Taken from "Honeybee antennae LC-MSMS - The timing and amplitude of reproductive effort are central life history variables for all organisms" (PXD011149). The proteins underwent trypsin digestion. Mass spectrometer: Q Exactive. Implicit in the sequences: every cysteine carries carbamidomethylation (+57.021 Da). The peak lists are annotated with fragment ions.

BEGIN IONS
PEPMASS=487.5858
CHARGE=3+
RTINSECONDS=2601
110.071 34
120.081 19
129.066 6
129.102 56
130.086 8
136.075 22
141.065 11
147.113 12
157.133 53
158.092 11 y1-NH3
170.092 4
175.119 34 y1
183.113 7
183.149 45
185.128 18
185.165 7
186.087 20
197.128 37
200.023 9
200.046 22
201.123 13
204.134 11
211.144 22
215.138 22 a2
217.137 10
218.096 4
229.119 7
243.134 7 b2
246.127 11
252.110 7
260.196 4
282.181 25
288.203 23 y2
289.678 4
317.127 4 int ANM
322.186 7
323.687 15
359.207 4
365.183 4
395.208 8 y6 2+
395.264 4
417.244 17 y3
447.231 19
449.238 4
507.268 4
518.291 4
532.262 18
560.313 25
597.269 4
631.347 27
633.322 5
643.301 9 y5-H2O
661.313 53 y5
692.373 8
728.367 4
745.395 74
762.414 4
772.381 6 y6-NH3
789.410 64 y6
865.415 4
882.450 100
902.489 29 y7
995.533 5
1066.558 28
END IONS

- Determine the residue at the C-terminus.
  The residue is arginine (R).

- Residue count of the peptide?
  Length: 12 residues.

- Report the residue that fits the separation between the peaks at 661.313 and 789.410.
  Gap of 128.097 observed, consistent with residue mass 128.095 for lysine (K).

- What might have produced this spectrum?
  ELANMLKEDELR
Confidence: 0.99